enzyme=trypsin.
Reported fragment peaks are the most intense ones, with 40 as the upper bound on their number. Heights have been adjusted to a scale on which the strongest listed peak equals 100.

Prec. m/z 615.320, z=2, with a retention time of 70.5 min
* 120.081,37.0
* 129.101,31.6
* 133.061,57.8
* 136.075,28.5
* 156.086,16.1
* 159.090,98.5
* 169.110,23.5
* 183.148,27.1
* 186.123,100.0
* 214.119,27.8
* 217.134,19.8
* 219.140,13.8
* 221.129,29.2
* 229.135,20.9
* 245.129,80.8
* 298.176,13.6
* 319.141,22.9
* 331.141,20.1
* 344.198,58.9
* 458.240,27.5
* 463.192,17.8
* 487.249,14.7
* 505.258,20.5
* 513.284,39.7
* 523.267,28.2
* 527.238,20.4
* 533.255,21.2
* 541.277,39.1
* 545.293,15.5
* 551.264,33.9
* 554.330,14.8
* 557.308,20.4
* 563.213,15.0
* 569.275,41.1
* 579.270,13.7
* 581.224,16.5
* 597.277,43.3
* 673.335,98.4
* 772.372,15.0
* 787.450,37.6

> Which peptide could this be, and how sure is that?
NVPFVPISGWN
ID confidence: 99%
Alternative assignments: nothing close

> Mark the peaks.
| m/z | ion |
|---|---|
| 120.081 | imm. F |
| 133.061 | y1 |
| 159.090 | imm. W |
| 186.123 | a2 |
| 214.119 | b2 |
| 298.176 | PIS internal |
| 319.141 | y2 |
| 331.141 | SGW internal |
| 344.198 | VPF internal |
| 458.240 | b4 |
| 463.192 | y4 |
| 541.277 | PISGW internal |
| 557.308 | b5 |
| 673.335 | y6 |

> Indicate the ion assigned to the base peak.
The identity of the m/z 186.123 peak is a2: the first 2 residues (NV), charge 1+, minus CO.

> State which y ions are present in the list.
y1, y2, y4 and y6.